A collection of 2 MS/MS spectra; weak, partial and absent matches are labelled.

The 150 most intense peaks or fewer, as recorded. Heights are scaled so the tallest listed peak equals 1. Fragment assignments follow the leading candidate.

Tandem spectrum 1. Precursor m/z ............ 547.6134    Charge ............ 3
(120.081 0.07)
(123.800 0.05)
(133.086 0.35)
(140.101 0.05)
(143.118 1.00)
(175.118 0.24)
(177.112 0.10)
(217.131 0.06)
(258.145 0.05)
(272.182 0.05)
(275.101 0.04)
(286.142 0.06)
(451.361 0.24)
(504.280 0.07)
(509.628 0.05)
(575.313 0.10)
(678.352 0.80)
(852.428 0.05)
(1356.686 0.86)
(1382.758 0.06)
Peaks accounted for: no assignments
Top hit: no peptide assigned

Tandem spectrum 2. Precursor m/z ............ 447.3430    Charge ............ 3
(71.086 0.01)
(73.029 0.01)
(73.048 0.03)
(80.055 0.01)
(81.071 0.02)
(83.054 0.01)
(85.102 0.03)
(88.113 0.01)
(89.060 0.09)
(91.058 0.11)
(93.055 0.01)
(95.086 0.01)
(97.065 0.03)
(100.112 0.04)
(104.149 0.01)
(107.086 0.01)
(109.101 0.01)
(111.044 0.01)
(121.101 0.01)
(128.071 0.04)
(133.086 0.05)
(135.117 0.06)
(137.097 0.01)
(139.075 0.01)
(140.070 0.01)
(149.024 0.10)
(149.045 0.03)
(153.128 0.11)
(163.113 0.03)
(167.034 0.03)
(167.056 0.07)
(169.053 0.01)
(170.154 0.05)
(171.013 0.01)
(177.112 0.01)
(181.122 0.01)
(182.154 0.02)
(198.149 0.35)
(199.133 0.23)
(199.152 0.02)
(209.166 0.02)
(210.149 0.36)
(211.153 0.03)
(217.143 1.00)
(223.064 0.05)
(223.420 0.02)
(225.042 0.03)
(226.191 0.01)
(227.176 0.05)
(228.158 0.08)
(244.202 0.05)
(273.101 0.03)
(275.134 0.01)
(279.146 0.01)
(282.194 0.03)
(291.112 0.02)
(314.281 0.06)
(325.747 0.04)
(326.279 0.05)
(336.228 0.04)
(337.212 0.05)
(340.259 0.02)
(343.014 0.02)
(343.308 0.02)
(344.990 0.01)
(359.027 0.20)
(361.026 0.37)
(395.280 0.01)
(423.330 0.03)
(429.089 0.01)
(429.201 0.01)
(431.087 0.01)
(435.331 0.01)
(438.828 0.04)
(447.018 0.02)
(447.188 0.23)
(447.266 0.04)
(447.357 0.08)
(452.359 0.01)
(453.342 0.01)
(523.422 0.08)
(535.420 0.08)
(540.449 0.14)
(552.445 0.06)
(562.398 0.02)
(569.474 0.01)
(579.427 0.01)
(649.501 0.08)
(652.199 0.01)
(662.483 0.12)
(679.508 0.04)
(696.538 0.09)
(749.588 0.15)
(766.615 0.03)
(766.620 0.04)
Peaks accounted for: no assignments
Top hit: none found

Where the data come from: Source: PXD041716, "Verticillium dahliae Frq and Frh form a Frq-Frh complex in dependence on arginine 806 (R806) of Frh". The sample originates from Verticillium dahliae JR2. Cleavage enzyme: trypsin. These spectra were measured on Q Exactive HF. Peaks come from MaxQuant's processed lists, in which most multiply charged fragments are given as 1+.